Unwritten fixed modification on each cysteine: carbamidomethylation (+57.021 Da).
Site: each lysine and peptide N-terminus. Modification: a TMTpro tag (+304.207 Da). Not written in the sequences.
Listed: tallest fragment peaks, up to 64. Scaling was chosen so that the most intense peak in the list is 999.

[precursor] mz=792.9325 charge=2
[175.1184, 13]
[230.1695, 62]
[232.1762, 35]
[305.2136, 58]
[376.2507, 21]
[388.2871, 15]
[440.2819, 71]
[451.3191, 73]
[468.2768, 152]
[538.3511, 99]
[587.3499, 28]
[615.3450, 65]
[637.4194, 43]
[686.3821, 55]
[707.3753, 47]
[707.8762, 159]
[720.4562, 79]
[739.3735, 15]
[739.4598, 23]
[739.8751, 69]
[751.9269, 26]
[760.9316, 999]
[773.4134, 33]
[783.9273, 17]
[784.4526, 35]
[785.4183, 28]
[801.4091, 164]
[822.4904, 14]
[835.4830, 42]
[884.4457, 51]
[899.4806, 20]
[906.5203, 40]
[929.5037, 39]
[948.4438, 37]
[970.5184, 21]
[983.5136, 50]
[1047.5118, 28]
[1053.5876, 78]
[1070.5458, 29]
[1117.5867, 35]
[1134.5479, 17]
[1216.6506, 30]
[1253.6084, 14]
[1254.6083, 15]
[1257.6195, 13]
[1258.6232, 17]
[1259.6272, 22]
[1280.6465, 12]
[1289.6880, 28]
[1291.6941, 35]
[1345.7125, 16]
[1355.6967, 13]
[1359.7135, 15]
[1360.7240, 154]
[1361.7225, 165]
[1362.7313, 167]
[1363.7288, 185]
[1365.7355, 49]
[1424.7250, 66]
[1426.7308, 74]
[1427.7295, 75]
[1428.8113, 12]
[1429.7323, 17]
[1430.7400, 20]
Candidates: {"YFADM(+15.99)VSK": "secure"}
Explained intensity: 58% | Bond coverage: 7 of 7 | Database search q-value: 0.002 | Source protein: Poly [ADP-ribose] polymerase 1 (PARP1, P09874) | Residues: 896-903 | Protein's organism: Homo sapiens | Stretches of unproven order: none
Ions assigned: 305.2136 is tag ion, 440.2819 is a1, 451.3191 is y1, 468.2768 is b1, 538.3511 is y2, 587.3499 is a2, 615.3450 is b2, 637.4194 is y3, 686.3821 is b3, 720.4562 is y4-CH4SO, 760.9316 is precursor-CH4SO²⁺, 773.4134 is a4, 783.9273 is precursor-H2O²⁺, 784.4526 is y4, 801.4091 is b4, 835.4830 is y5-CH4SO, 884.4457 is b5-CH4SO, 899.4806 is y5, 906.5203 is y6-CH4SO, 948.4438 is b5, 970.5184 is y6, 983.5136 is b6-CH4SO, 1047.5118 is b6, 1053.5876 is y7-CH4SO, 1070.5458 is b7-CH4SO, 1117.5867 is y7, 1134.5479 is b7

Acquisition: In terms of species, the sample is from Homo sapiens. Cleaved with trypsin. Fragment spectra were generated by HCD and measured on Orbitrap Fusion Lumos.